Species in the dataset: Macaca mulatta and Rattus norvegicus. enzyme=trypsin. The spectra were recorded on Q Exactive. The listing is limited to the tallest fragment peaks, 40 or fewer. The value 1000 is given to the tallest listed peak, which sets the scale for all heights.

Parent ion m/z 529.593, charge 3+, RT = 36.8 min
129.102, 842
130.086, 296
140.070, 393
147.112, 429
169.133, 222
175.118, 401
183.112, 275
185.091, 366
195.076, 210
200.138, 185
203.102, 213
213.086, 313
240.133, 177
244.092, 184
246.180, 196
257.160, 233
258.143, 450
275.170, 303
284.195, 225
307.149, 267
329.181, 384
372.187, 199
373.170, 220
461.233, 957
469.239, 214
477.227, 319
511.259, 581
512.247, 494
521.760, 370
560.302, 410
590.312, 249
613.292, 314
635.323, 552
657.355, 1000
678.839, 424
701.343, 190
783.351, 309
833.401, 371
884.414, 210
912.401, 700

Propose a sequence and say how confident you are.
- ETSPTREEPVGEQK: firm, 99%

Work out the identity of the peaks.
129.102 (y1-H2O+) | 130.086 (y1-NH3+) | 147.112 (y1+) | 185.091 (internal SP) | 203.102 (a2+) | 213.086 (b2-H2O+) | 257.160 (y2-H2O+) | 258.143 (y2-NH3+) | 275.170 (y2+) | 329.181 (y6++) | 461.233 (y4+) | 512.247 (internal REEP) | 560.302 (y5+) | 613.292 (internal PTREE) | 635.323 (y11++) | 657.355 (y6+) | 678.839 (y12++) | 912.401 (b8-H2O+)

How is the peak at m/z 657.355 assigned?
The peak at m/z 657.355 is assigned to y6+, which represents the last 6 residues (PVGEQK), charge 1+.